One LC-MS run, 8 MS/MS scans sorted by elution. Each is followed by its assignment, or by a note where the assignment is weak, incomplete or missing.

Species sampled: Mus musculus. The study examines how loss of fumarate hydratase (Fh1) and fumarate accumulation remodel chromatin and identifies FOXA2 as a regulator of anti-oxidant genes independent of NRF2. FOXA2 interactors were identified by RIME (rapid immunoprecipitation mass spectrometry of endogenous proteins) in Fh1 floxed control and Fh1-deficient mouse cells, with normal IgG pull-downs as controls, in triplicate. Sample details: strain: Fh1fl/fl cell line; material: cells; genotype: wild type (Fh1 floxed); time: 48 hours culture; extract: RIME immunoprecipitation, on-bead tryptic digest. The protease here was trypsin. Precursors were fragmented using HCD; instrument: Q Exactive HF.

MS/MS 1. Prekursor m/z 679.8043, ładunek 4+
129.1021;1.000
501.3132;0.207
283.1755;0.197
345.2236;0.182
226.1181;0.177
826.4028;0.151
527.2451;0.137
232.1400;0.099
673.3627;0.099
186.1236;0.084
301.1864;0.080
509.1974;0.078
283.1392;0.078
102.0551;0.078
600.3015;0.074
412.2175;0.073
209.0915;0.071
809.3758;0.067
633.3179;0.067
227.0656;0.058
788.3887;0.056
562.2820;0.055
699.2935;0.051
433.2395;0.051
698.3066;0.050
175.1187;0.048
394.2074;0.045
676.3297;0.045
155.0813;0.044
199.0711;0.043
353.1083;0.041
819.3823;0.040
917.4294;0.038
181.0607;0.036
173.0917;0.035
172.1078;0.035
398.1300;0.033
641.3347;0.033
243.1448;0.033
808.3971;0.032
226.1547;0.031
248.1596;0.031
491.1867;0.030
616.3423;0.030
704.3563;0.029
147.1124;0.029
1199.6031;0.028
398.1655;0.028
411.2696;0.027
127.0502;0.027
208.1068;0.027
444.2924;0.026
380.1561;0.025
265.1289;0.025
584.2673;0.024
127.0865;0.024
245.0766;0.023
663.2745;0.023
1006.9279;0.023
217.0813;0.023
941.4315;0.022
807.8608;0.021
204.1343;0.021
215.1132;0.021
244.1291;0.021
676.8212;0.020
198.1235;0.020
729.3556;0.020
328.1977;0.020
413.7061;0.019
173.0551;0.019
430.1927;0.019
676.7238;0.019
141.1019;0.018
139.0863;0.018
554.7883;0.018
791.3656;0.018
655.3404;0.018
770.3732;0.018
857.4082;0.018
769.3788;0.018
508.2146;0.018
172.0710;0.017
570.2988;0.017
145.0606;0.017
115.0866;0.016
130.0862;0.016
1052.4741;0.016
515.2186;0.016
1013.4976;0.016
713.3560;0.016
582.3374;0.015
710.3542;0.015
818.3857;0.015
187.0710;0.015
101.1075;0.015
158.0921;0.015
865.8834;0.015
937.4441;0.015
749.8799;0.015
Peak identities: y1 +K = 147.11, y2 +T = 248.16, y4 +GQ = 433.24, y5 +E = 562.28, y6 +A = 633.32, y7 +A = 704.36, y8 +D = 819.38, y18++ = 865.88, b3 +KAQ = 328.20, b6 +GGQ = 570.30, b7 +A = 641.33, b9 +SE = 857.41, b17++ = 807.86, b21++ = 1006.93, y1-H2O = 129.10, y1-NH3 = 130.09, b8-H2O = 710.35, a1 = 101.11, Imm-E = 102.06
Proposed peptides:
1. KAQGGQASEEGADRN(deam)GGPGEDAAEGQTK | 80%

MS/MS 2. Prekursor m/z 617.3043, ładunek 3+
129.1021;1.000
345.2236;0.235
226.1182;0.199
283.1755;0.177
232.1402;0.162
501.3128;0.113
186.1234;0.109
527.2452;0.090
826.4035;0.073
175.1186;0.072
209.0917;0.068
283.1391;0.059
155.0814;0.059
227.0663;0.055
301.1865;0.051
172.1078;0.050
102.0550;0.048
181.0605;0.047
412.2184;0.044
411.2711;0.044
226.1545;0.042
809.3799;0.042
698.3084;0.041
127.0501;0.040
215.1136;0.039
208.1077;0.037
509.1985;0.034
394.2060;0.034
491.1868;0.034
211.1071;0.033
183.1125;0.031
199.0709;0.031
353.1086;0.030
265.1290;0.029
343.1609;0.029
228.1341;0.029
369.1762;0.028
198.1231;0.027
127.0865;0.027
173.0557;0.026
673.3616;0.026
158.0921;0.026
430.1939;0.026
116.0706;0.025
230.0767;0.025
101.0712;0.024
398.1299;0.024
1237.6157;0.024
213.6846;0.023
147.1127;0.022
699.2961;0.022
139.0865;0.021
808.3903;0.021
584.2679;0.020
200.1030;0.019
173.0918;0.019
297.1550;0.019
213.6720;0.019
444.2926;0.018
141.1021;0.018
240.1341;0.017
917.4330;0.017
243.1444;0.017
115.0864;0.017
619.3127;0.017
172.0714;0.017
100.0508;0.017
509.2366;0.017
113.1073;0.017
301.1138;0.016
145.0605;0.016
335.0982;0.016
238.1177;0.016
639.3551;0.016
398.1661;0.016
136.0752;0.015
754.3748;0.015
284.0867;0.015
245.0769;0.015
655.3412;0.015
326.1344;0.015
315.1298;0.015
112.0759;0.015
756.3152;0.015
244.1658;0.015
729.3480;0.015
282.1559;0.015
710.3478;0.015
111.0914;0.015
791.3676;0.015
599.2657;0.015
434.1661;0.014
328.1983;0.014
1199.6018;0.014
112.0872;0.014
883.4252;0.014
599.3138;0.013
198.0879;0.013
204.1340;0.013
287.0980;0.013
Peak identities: nothing assigned
Proposed peptides: unknown

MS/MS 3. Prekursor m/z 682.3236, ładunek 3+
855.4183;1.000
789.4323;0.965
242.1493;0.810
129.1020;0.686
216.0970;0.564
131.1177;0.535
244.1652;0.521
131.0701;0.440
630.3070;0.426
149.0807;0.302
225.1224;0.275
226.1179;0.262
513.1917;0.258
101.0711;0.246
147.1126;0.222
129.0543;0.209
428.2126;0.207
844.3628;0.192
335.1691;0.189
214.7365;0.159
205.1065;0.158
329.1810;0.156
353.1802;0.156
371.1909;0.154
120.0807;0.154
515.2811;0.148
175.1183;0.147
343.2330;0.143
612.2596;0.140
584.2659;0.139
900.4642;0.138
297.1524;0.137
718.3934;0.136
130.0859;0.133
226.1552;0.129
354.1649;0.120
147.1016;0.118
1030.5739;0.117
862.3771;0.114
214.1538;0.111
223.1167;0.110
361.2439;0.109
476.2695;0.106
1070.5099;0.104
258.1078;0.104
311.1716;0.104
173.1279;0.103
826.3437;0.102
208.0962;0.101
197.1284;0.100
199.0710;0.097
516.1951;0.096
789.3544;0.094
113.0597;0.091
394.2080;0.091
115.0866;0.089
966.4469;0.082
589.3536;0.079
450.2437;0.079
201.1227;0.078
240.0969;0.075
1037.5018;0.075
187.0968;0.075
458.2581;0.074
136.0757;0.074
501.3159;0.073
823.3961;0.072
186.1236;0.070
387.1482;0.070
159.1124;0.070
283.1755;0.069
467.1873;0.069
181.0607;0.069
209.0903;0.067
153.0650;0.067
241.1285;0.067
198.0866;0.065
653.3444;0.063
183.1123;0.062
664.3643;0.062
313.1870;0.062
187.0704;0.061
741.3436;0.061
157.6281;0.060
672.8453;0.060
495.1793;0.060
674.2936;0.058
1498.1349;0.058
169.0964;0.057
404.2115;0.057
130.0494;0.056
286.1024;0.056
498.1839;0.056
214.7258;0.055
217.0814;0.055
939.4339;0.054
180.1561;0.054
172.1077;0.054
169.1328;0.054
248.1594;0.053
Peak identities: y1 +K = 147.11, y2 +P = 244.17, y3 +V = 343.23, y4 +D = 458.26, y5 +G = 515.28, y6 +N(deam) = 630.31, y8 +PQ = 855.42, y8++ = 428.21, y10 +SQ = 1070.51, y18++ = 966.45, b2 +LQ = 242.15, b3 +E = 371.19, b6 +TSD = 674.29, b8 +TS = 862.38, y1-H2O = 129.10, y1-NH3 = 130.09, y2-H2O = 226.16, y7-NH3 = 741.34, b2-NH3 = 225.12, b3-H2O = 353.18, b3-NH3 = 354.16, b8-H2O = 844.36, a2 = 214.15, int LSQ-H2O = 311.17, int LSQ = 329.18, int N(deam)GDV = 387.15, int PQN(deam)GD = 513.19, int PQN(deam)GDV = 612.26, Imm-Q = 101.07
Proposed peptides:
1. LQETSDTSLSQPQN(deam)GDVPK | 99%
Molecular formula: C84H137N23O36 | Monoisotopic mass: 2043.9597 Da | Matched intensity: 44% | Cleavages seen: 13 of 18

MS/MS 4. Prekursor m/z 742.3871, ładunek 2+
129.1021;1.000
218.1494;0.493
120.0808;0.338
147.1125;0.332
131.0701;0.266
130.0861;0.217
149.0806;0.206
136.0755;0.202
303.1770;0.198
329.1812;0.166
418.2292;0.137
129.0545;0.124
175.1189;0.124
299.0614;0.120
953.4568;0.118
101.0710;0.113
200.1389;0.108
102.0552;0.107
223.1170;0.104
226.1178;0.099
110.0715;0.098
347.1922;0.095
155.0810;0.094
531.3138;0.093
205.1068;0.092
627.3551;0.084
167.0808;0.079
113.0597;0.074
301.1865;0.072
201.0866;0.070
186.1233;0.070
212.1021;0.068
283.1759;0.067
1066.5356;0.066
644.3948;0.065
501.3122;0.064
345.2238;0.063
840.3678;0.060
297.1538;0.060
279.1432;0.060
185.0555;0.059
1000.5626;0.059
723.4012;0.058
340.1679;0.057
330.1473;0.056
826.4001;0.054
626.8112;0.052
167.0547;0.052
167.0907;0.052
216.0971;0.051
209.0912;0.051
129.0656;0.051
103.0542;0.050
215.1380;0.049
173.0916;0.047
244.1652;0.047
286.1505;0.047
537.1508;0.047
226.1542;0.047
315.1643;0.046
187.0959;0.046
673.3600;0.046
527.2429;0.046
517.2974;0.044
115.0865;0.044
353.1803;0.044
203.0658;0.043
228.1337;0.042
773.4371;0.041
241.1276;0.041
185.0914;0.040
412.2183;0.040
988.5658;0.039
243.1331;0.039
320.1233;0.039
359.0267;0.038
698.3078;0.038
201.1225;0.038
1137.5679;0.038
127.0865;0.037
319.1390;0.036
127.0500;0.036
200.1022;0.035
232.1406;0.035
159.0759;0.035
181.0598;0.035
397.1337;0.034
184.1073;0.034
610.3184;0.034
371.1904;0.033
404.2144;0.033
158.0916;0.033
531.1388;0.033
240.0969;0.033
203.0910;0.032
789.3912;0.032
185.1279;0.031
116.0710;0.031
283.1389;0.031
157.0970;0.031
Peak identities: y1 +K = 147.11, y2 +A = 218.15, y3 +E = 347.19, y4 +A = 418.23, y5 +L = 531.31, y6 +I = 644.39, y7 +E = 773.44, y9 +SK = 988.57, y12++ +PS(-h2o)V = 627.36, b4 = 397.13, b8 = 840.37, b9 +I = 953.46, b10 +L = 1066.54, b11 +A = 1137.57, y1-H2O = 129.10, y1-NH3 = 130.09, y2-H2O = 200.14, y2-NH3 = 201.12, y3-H2O = 329.18, a2 = 203.07, int PS(-h2o)VS = 353.18, int PS(-h2o)VSKE = 610.32, Imm-E = 102.06
Proposed peptides:
1. DDPS(-h2o)VSKEILAEAK | 65%
2. DDPSVS(-h2o)KEILAEAK | 5%
3. D(-h2o)DPSVSKEILAEAK | 5%
4. DD(-h2o)PSVSKEILAEAK | 5%
The peaks do not settle the modification site.

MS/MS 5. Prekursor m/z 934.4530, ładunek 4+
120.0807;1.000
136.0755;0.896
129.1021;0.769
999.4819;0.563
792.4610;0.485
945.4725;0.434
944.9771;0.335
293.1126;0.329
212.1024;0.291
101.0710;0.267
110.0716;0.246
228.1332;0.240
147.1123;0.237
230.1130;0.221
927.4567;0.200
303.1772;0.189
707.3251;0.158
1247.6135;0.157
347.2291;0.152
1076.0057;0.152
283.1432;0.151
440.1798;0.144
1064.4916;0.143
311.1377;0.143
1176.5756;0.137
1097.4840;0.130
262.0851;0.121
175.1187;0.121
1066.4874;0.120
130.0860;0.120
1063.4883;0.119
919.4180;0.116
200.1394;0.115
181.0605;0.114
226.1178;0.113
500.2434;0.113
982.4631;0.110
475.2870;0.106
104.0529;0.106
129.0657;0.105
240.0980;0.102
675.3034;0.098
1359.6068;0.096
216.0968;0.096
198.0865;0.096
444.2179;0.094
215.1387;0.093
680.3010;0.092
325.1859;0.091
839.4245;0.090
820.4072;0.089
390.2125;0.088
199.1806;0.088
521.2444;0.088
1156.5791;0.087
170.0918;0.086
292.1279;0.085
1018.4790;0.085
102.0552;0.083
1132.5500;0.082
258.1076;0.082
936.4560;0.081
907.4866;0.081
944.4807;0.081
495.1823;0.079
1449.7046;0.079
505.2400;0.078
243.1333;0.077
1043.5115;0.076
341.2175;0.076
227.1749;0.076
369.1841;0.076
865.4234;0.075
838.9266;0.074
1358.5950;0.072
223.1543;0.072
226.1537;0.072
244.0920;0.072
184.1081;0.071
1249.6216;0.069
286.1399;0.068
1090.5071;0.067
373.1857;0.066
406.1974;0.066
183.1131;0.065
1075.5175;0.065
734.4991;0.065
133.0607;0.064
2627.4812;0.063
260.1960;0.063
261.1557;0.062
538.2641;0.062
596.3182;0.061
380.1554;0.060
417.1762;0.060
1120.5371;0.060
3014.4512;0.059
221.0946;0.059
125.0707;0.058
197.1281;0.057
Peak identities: y1 +K = 147.11, y2 +L = 260.20, y3 +S = 347.23, y4 +Q = 475.29, y7 +GFI = 792.46, y8 +N(deam) = 907.49, y10++ +QR = 596.32, y14++ = 838.93, y16++ +PN = 944.48, b3 +FNK = 390.21, b4 +D = 505.24, b8 = 919.42, b9 +F = 1066.49, b11 +YE = 1358.60, y1-H2O = 129.10, y1-NH3 = 130.09, b3-NH3 = 373.19, int PNL = 325.19, int ILN = 341.22, int YEI = 406.20, int FYE = 440.18, int KDQQ = 500.24, Imm-Q = 101.07, Imm-E = 102.06, Imm-M = 104.05, Imm-F = 120.08, Imm-Y = 136.08, y14++ M+1 = 839.42, y16++ M+1 = 944.98, y16++ M+2 = 945.47, b11 M+1 = 1359.61
Proposed peptides:
1. FNKDQQSAFYEILNM(ox)PNLNEEQRN(deam)GFIQSLK isolated at M+2 | 90%
Molecular formula: C164H250N44O54S | Monoisotopic mass: 3731.7890 Da | Matched intensity: 46% | Cleavages seen: 14 of 30

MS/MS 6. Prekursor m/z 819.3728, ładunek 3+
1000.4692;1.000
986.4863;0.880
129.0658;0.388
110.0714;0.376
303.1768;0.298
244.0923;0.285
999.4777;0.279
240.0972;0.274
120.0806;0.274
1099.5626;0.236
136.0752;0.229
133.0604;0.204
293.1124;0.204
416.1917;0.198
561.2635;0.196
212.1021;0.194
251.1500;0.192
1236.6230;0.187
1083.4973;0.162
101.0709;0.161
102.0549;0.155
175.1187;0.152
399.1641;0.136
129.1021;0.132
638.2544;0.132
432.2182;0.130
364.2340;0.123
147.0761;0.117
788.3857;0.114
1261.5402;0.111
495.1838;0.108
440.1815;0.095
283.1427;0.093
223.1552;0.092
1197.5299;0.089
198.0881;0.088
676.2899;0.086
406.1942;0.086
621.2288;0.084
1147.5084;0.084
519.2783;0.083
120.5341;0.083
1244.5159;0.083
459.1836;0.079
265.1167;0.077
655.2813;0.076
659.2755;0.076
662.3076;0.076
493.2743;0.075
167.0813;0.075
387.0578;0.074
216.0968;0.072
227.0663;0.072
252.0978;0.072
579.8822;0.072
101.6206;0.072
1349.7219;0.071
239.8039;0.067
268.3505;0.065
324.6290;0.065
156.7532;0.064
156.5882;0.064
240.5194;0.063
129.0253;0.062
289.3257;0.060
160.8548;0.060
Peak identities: y1 +R = 175.12, y2 +Q = 303.18, y3 +E = 432.22, y4 +E = 561.26, y5 +N(deam) = 676.29, y8 +PNL = 1000.47, y9 +M(ox) = 1147.51, y10 +N = 1261.54, y16++ = 999.48, b2 +DQ = 244.09, b4 +QS = 459.18, y10-NH3 = 1244.52, b2-NH3 = 227.07, b6-H2O = 659.28, a2 = 216.10, int YEI = 406.19, int FYE = 440.18, int YEIL = 519.28, Imm-Q = 101.07, Imm-E = 102.05, Imm-F = 120.08, Imm-Y = 136.08
Proposed peptides:
1. DQQSAFYEILNM(ox)PNLN(deam)EEQR | 60%
2. DQQSAFYEILNM(ox)PN(deam)LNEEQR | 35%
The peaks do not settle the modification site.

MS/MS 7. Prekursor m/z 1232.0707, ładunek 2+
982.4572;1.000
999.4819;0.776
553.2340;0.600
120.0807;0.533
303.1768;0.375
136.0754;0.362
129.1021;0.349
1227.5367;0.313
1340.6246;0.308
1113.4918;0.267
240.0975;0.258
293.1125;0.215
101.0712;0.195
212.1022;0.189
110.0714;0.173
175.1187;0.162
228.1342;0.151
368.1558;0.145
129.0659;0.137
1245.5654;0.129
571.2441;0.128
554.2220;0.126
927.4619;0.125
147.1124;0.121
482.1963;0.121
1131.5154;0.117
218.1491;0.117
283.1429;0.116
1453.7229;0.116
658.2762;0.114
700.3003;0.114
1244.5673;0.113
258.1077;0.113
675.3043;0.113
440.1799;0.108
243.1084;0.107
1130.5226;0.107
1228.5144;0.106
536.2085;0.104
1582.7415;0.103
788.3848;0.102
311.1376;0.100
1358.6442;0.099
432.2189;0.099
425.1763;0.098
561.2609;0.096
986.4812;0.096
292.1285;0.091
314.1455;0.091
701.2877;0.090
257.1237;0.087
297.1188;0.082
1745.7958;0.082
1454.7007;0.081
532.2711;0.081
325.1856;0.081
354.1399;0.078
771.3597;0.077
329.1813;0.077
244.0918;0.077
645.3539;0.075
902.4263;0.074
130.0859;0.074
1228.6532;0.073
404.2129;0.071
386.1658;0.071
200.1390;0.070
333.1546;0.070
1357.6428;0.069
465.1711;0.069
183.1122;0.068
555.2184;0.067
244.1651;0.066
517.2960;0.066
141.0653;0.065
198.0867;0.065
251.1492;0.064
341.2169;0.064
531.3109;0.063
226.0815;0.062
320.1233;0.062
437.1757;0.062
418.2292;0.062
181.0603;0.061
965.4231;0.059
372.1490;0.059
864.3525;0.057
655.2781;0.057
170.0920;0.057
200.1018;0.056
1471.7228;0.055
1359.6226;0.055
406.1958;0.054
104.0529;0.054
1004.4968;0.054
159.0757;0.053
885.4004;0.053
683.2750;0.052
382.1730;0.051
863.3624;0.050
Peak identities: nothing assigned
Proposed peptides: no reliable match

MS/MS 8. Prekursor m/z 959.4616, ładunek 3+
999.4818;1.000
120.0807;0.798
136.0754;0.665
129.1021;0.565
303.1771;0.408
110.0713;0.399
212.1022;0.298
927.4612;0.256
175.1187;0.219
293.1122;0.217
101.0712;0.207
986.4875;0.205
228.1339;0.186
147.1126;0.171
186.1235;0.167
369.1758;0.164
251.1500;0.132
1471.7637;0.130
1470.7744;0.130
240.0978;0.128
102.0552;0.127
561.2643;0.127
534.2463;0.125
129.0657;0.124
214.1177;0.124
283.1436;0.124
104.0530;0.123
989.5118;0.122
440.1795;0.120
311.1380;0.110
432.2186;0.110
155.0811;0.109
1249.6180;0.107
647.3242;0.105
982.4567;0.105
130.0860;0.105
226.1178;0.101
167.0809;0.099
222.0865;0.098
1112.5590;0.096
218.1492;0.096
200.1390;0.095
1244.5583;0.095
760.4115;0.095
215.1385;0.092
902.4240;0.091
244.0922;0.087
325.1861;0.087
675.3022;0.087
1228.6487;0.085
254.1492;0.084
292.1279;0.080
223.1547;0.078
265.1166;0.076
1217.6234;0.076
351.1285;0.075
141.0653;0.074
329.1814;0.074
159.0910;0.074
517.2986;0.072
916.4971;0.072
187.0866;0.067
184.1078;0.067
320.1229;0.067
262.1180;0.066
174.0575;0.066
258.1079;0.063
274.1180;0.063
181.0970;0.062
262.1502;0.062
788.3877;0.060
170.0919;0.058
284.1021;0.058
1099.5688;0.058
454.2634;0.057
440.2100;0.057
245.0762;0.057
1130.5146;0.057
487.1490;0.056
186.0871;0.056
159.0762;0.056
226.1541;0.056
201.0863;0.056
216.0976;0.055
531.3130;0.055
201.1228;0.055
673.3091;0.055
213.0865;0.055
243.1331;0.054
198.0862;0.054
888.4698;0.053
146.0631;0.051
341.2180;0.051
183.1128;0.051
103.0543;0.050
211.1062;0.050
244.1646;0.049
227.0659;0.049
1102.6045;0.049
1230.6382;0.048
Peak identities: y1 +R = 175.12, y2 +Q = 303.18, y3 +E = 432.22, y4 +E = 561.26, y5 +N = 675.30, y6 +L = 788.39, y7 +N = 902.42, y8 +P = 999.48, y9 +L = 1112.56, y10 +H = 1249.62, b2 +FN = 262.12, y8-NH3 = 982.46, int LPN = 325.19, int FYE = 440.18, Imm-Q = 101.07, Imm-E = 102.06, Imm-H = 110.07, Imm-F = 120.08, Imm-Y = 136.08
Proposed peptides:
1. FNKEQQN(deam)AFYEILHLPNLNEEQR isolated at M+1 | 25%
2. FNKEQQ(deam)N(deam)AFYEILHLPNLNEEQR | 25%
3. FNKEQ(deam)QN(deam)AFYEILHLPNLNEEQR | 15%
4. FNKEQQ(deam)NAFYEILHLPNLNEEQR isolated at M+1 | 5%